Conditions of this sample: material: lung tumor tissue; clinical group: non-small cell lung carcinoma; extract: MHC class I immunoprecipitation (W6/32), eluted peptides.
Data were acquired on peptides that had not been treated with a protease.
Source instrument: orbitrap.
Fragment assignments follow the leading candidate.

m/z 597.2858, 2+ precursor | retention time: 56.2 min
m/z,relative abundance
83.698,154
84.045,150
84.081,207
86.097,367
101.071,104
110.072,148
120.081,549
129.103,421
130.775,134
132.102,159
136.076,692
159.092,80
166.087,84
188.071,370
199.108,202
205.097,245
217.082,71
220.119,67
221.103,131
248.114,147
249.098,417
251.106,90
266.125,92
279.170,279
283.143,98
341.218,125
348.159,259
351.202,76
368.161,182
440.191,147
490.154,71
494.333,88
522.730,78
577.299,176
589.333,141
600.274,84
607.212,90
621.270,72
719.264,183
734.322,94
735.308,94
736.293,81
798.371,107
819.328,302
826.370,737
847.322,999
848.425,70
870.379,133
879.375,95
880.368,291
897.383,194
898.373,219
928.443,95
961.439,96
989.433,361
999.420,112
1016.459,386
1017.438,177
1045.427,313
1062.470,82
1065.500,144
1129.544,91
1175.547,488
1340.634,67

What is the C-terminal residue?
Leucine or isoleucine (L/I)

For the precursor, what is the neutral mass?
1192.557 Da. Working: subtract the proton mass 1.00728 from the m/z, then multiply by 2.

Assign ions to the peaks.
  132.102 y1 +L
  279.170 y2 +F
  928.443 y7
  1065.500 y8 +H
  266.125 b2 +QH
  1062.470 b8
  248.114 b2-H2O
  249.098 b2-NH3
  607.212 b5-NH3
  734.322 b6-H2O
  735.308 b6-NH3
  368.161 b6-NH3++
  897.383 b7-H2O
  898.373 b7-NH3
  522.730 b8-H2O++
  101.071 a1
  84.045 imm. E-H2O
  84.081 imm. K-NH3
  86.097 imm. L/I
  110.072 imm. H
  120.081 imm. F
  136.076 imm. Y

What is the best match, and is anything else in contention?
QHEDNKYFL (almost certain)

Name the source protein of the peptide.
Unconventional myosin-IXb (MYO9B, Q13459), residues 614 to 622.

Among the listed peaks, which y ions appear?
y1, y2, y7 and y8.

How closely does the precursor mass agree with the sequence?
theoretical_mz=597.2829; error=+4.8 ppm.

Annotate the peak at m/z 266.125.
Peak m/z 266.125 -> b2: the first 2 residues (QH), charge 1+.